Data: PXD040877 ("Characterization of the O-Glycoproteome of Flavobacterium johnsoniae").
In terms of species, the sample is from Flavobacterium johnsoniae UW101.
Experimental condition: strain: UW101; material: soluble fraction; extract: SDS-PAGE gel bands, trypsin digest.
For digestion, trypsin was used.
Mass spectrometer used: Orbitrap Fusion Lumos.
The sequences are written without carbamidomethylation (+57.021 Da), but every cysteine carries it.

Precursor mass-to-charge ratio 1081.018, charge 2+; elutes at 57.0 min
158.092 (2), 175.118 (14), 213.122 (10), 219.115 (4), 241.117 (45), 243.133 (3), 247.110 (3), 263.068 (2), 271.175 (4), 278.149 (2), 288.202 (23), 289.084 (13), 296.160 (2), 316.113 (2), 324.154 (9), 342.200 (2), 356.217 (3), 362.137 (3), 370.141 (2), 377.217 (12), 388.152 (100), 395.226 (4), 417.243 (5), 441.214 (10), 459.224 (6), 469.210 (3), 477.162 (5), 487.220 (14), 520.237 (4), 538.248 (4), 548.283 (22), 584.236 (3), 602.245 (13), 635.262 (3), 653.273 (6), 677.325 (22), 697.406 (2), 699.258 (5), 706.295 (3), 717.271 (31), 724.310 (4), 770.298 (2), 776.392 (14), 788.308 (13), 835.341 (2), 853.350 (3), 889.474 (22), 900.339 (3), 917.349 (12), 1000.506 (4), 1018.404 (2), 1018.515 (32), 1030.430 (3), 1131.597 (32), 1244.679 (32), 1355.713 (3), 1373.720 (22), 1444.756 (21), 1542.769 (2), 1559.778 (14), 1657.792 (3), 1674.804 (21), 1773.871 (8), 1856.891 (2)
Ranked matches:
  [Delta:H(2)C(2)]-VDM[Oxidation]VDDAELLELVEMEIR | probable
Modifications: an acetaldehyde adduct on the N-terminus and oxidation on M3
Calculated mass: 2160.0330 Da
Explained intensity: 91%
Bonds covered: 16 of 17
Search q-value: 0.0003
Protein match: Elongation factor Tu (tuf, A5FIJ9)
Protein positions: 138-155
Precursor neutral mass: 2160.021 Da
Residues the ladder does not order: V1-D2
Marked peaks:
158.092 2 y_1-NH3
175.118 14 y_1
213.122 10 a_2
219.115 4 internal M[Oxidation]V-CO
241.117 45 b_2
243.133 3 internal EL
247.110 3 internal M[Oxidation]V
263.068 2 internal DM[Oxidation]
271.175 4 y_2-NH3
278.149 2 n/a
288.202 23 y_2
289.084 13 n/a
296.160 2 n/a
316.113 2 internal DAE
324.154 9 b_3-CH4SO
342.200 2 internal ELV
356.217 3 internal ELL
362.137 3 internal DM[Oxidation]V
370.141 2 b_3-H2O
377.217 12 n/a
388.152 100 b_3
395.226 4 n/a
417.243 5 y_3
441.214 10 n/a
459.224 6 a_4
469.210 3 b_4-H2O
477.162 5 internal DM[Oxidation]VD
487.220 14 b_4
520.237 4 n/a
538.248 4 b_5-CH4SO
548.283 22 y_4
584.236 3 b_5-H2O
602.245 13 b_5
635.262 3 n/a
653.273 6 b_6-CH4SO
677.325 22 y_5
697.406 2 n/a
699.258 5 b_6-H2O
706.295 3 n/a
717.271 31 b_6
724.310 4 b_7-CH4SO
770.298 2 b_7-H2O
776.392 14 y_6
788.308 13 b_7
835.341 2 n/a
853.350 3 b_8-CH4SO
889.474 22 y_7
900.339 3 n/a
917.349 12 b_8
1000.506 4 y_8-H2O
1018.404 2 n/a
1018.515 32 y_8
1030.430 3 b_9
1131.597 32 y_9
1244.679 32 y_10
1355.713 3 y_11-H2O
1373.720 22 y_11
1444.756 21 y_12
1542.769 2 y_13-NH3
1559.778 14 y_13
1657.792 3 y_14-NH3
1674.804 21 y_14
1773.871 8 y_15
1856.891 2 n/a